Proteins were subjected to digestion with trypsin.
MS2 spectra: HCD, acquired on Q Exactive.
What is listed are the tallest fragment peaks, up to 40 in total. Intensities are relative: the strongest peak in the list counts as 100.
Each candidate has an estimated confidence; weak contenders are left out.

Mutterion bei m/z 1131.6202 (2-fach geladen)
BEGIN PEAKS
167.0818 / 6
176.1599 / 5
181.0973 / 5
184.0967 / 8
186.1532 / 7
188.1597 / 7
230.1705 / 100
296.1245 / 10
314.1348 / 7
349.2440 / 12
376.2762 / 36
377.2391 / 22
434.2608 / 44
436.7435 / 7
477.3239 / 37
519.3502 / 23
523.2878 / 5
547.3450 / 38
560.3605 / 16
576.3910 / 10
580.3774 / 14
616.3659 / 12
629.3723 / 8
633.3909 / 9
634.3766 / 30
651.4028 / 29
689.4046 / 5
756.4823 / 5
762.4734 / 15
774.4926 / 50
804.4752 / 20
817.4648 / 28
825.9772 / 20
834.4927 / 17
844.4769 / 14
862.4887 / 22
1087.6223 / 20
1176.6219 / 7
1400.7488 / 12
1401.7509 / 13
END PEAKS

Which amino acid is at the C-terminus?
Residue: lysine (K).

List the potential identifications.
{"[TMT6plex]-FGLSK[Succinyl]PSEPSEPTVTK[TMT6plex]": "90%"}

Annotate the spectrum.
[(230.1705, "cleaved tag"), (296.1245, "PSE-H2O internal"), (314.1348, "PSE internal"), (349.2440, "a1"), (376.2762, "y1"), (377.2391, "b1"), (434.2608, "b2"), (477.3239, "y2"), (519.3502, "a3"), (547.3450, "b3"), (576.3910, "y3"), (616.3659, "b4-H2O"), (634.3766, "b4"), (756.4823, "y5-H2O"), (774.4926, "y5"), (834.4927, "a5"), (844.4769, "b5-H2O"), (862.4887, "b5"), (1087.6223, "y8"), (1400.7488, "y11"), (1401.7509, "y11 isotope")]

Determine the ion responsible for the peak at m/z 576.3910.
The m/z 576.3910 peak is y3, meaning the last 3 residues (VTK), charge 1+.

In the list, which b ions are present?
b1, b2, b3, b4 and b5.

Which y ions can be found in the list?
y1, y2, y3, y5, y8 and y11.